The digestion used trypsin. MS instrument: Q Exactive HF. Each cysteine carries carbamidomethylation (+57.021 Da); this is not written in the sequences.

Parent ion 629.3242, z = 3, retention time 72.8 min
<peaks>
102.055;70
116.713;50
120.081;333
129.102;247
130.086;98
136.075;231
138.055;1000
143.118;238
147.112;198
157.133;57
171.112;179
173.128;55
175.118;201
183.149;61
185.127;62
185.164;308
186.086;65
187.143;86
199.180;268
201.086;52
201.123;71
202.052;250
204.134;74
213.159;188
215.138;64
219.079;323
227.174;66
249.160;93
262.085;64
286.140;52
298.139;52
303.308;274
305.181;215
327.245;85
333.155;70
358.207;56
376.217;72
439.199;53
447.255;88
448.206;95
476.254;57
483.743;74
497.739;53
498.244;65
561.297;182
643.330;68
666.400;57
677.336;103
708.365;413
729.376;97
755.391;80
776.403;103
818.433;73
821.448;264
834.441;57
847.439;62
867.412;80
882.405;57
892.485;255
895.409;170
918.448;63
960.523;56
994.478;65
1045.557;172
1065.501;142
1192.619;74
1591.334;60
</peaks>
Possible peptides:
* AM(+15.99)PLHQSNVAIFNAATGK: 50%
* AM(+15.99)PIHQSNVAIFNAATGK: 50%
Measured neutral mass: 1884.951 Da
Ions assigned, assuming the first:
mz,ion
147.11,y1
204.13,y2
305.18,y3
376.22,y4
447.26,y5
561.30,y6
708.37,y7
821.45,y8
892.49,y9
1192.62,y12
729.38,y14++
834.44,y16++
219.08,b2
895.41,b8
448.21,b8++
994.48,b9
497.74,b9++
1065.50,b10
129.10,y1-H2O
130.09,y1-NH3
358.21,y4-H2O
439.20,b8-H2O++
867.41,a8
333.16,FNA internal
677.34,PLHQSN internal
120.08,imm(F)
498.24,b9++ M+1